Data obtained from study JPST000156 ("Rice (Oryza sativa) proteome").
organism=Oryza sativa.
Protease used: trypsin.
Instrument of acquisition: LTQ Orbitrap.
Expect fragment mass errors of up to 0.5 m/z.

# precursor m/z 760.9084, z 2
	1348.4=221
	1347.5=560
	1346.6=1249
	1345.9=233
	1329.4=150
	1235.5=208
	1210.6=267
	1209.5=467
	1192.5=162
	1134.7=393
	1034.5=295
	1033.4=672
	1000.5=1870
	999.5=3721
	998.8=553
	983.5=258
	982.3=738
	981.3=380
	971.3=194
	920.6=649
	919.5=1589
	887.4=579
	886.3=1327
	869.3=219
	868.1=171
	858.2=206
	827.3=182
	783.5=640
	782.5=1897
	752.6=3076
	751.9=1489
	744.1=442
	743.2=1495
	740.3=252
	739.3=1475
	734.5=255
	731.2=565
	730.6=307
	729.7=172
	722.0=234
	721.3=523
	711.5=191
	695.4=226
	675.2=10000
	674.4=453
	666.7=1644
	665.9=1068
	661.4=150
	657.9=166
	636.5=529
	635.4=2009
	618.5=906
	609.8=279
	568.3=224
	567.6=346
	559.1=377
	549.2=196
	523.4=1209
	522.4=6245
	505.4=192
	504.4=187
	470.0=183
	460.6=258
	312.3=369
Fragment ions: 312.3 [y2] | 522.4 [y4] | 523.4 [y4 13C] | 618.5 [y10(2+)] | 635.4 [y5] | 636.5 [y5 13C] | 665.9 [y11-18(2+)] | 675.2 [y11(2+)] | 721.3 [b7-18] | 739.3 [b7] | 740.3 [b7 13C] | 751.9 [parent-18(2+)] | 782.5 [y6] | 783.5 [y6 13C] | 869.3 [b8-17] | 886.3 [b8] | 887.4 [b8 13C] | 919.5 [y7] | 920.6 [y7 13C] | 981.3 [b9-18] | 982.3 [b9-17] | 983.5 [b9-17 13C] | 999.5 [b9] | 1000.5 [b9 13C] | 1033.4 [y8] | 1034.5 [y8 13C] | 1134.7 [y9] | 1209.5 [b11] | 1210.6 [b11 13C] | 1235.5 [y10] | 1346.6 [b12] | 1347.5 [b12 13C]
What it could be:
1. GDITTNHFLPIHR	99%
PTMs: none
Theoretical neutral mass: 1519.7896 Da
Precursor mass error: +8.3 ppm